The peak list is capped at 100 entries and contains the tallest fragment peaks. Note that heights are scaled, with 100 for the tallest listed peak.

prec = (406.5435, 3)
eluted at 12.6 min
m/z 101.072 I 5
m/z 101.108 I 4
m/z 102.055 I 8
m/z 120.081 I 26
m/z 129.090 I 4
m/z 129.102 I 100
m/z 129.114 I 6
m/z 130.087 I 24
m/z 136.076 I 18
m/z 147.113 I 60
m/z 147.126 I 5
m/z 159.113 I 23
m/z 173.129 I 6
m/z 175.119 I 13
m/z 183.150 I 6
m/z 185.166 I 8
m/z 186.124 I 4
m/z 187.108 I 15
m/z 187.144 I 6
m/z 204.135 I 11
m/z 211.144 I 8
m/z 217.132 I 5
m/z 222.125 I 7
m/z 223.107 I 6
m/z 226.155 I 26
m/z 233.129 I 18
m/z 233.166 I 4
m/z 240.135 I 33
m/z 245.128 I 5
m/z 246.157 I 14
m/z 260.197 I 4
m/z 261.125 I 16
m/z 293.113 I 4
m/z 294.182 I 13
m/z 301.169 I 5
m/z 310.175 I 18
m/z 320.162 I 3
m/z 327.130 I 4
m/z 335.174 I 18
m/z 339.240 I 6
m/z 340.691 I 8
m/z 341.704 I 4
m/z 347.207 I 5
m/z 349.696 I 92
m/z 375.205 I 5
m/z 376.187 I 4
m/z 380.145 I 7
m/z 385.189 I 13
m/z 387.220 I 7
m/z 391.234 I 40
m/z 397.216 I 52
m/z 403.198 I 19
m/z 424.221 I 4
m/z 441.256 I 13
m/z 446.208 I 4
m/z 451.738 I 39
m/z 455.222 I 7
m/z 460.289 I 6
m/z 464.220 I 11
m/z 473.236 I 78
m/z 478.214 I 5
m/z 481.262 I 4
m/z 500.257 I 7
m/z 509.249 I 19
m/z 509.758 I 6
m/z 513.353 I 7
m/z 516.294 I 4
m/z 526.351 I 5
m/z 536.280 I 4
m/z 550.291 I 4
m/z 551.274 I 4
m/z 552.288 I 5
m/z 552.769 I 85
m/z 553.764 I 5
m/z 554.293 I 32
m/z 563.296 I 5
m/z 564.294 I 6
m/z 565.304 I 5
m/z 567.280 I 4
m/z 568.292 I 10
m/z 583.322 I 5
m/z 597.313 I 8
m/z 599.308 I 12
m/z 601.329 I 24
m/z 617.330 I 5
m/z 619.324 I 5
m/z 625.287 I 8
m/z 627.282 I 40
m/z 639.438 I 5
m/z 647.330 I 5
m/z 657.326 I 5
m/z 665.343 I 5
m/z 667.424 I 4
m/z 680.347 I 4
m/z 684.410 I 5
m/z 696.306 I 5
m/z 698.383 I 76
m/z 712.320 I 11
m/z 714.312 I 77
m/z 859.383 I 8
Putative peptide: ISDERLEEAR
Reliability: 90%
Chemical formula: C49H84N16O20 | Intensity explained: 15% | Backbone bonds with an ion: 8 of 9 | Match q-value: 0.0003 | Stretches of unproven order: L6-E7
Fragment annotation: 102.055 = imm E; 129.114 = imm R; 173.129 = a2; 175.119 = y1; 246.157 = y2; 375.205 = y3; 387.220 = y6 2+; 451.738 = y7 2+; 478.214 = b8-NH3 2+; 509.249 = y8 2+; 552.769 = y9 2+; 599.308 = y5-H2O; 617.330 = y5

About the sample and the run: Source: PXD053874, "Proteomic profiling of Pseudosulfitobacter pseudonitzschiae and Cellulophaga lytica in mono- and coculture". The study covers Cellulophaga lytica and Pseudosulfitobacter pseudonitzschiae. Experimental condition: material: cells from agar colonies; medium: RMAR agar (1.2% agar). Proteolysis was carried out with trypsin. Which instrument and fragmentation? Orbitrap Exploris 480 and HCD.